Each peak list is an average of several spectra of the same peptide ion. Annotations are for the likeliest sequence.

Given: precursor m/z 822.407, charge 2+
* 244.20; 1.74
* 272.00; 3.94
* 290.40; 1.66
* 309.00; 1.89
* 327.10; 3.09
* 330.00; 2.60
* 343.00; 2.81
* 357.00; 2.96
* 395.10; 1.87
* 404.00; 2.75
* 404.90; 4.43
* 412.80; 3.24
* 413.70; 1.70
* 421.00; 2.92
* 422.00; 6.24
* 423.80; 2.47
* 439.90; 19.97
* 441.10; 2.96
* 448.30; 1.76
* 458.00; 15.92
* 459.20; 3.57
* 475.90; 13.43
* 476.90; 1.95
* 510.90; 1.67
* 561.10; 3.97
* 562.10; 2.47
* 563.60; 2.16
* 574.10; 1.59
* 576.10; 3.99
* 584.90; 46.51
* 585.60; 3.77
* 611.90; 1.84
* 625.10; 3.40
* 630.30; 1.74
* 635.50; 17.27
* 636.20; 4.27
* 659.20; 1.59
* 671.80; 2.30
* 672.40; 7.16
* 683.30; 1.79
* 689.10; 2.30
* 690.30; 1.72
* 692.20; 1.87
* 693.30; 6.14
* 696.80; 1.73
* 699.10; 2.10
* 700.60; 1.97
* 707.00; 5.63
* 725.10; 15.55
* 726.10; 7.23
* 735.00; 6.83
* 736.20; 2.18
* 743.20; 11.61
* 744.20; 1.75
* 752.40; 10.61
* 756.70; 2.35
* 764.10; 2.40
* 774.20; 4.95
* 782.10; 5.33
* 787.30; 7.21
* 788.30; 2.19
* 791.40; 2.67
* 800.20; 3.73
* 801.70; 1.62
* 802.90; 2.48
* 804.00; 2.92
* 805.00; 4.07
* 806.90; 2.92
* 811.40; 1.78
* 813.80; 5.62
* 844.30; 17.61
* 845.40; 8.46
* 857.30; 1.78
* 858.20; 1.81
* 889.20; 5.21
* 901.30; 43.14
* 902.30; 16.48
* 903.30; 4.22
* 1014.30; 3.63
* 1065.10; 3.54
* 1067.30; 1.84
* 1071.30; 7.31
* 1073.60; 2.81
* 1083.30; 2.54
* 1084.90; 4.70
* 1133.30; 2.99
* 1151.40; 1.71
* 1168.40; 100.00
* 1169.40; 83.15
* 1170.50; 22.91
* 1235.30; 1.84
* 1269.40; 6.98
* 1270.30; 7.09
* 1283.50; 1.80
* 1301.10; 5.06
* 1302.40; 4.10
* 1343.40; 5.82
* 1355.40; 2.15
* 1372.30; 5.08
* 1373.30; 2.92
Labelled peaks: 272.00 = y2+ +PR, 343.00 = y3+ +A, 561.10 = y5+ +SM, 787.30 = y7+ +PE, 844.30 = y8+ +G, 901.30 = y9+ +G, 1014.30 = y10+ +L, 1071.30 = y11+ +G, 1168.40 = y12+ +P, 584.90 = y12++, 1269.40 = y13+ +T, 635.50 = y13++, 475.90 = b5+, 743.20 = b8+ +PGL, 800.20 = b9+ +G, 1083.30 = b12+ +GPE, 357.00 = b4-H2O+, 458.00 = b5-H2O+, 725.10 = b8-H2O+, 476.90 = b5+ M+1, 726.10 = b8-H2O+ M+1, 744.20 = b8+ M+1, 788.30 = y7+ M+1, 845.40 = y8+ M+1, 902.30 = y9+ M+1, 1169.40 = y12+ M+1
Leading candidate: SSSLTPGLGGPESMAPR
Estimated probability: 99%
PTMs: none; Formula: C68H114N20O25S; Cleavages seen: 10 of 16; Order not shown by the fragments: S1-L4, P11-E12, S13-M14, P16-R17

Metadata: Organism: Rattus norvegicus. Precursors were fragmented using CID. The fragment scans are low resolution (about ±0.5 m/z).